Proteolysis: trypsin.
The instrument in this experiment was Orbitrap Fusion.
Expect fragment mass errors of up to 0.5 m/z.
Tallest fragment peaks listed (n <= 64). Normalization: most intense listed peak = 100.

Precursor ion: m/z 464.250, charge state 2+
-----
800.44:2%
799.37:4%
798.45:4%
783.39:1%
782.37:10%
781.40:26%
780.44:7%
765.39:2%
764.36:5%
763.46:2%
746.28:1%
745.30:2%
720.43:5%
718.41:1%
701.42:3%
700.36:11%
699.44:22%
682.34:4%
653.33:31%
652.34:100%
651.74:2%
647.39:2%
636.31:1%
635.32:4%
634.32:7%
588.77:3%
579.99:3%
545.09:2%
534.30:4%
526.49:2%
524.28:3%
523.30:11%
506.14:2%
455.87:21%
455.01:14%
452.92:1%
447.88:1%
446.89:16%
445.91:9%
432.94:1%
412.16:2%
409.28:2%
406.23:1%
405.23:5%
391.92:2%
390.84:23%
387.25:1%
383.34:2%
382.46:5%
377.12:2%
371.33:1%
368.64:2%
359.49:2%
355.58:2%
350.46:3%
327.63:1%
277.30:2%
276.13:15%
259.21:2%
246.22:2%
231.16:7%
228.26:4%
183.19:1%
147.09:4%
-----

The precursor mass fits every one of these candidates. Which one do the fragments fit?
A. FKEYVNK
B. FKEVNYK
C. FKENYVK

FKENYVK, labeled C. b and y ions matched: 8 for A, 8 for B and 11 for C.

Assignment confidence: very strong
Peaks accounted for: 147.09 is y1; 228.26 is y2-H2O; 246.22 is y2; 259.21 is b2-NH3; 276.13 is b2; 390.84 is y6++; 405.23 is b3; 406.23 is b3 isotope; 409.28 is y3; 455.01 is precursor-H2O++; 523.30 is y4; 524.28 is y4 isotope; 634.32 is y5-H2O; 652.34 is y5; 653.33 is y5 isotope; 682.34 is b5; 764.36 is b6-NH3; 765.39 is b6-NH3 isotope; 780.44 is y6; 781.40 is b6; 782.37 is b6 isotope